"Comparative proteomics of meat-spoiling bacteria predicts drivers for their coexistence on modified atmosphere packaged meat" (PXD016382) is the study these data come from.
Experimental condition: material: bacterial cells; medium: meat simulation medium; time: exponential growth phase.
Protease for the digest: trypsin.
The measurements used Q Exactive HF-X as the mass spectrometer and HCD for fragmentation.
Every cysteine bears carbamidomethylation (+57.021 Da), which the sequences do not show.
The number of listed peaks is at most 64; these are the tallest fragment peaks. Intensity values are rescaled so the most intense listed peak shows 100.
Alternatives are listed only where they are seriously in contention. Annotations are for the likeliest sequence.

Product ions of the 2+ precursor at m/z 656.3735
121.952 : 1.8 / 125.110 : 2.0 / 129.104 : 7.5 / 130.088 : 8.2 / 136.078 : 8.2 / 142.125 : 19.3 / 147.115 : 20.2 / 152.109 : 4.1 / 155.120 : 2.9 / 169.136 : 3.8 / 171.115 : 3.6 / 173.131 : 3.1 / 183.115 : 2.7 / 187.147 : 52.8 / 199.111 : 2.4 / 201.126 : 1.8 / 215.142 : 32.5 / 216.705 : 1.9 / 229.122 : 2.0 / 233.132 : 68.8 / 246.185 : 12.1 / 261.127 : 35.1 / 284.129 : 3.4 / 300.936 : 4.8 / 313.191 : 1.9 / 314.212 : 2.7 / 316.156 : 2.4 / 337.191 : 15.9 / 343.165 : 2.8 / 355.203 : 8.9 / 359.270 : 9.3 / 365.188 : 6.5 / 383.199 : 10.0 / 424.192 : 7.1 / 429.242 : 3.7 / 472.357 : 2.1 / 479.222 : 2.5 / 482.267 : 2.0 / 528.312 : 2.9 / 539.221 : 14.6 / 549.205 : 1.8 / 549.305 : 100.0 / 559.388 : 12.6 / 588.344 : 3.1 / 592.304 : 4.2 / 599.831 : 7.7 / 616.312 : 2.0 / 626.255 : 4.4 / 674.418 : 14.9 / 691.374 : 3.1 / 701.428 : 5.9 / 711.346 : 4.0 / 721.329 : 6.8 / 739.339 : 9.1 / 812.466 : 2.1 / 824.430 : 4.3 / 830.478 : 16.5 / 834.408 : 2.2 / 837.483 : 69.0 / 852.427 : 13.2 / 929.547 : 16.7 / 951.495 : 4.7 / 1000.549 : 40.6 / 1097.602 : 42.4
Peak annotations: 147.115 is y1+; 246.185 is y2+; 359.270 is y3+; 472.357 is y4+; 559.388 is y5+; 674.418 is y6+; 837.483 is y7+; 1000.549 is y8+; 1097.602 is y9+; 549.305 is y9++; 599.831 is y10++; 215.142 is b2+; 129.104 is y1-H2O+; 130.088 is y1-NH3+; 187.147 is a2+; 171.115 is TP-CO internal; 173.131 is SL-CO internal; 183.115 is SL-H2O internal; 199.111 is TP internal; 201.126 is SL internal; 233.132 is PY-CO internal; 261.127 is PY internal; 314.212 is SLL internal; 316.156 is DSL internal; 424.192 is PYY internal; 429.242 is DSLL internal; 479.222 is YDSL internal; 539.221 is PYYD internal; 626.255 is PYYDS internal; 739.339 is PYYDSL internal; 136.078 is imm. Y
First choice: ITPYYDSLLVK (confidence 99%)
Modified residues: none | Elemental formula: C63H98N12O18 | Monoisotopic mass: 1310.7122 Da | Precursor neutral mass: 1310.732 Da | Residues whose order the peaks leave open: none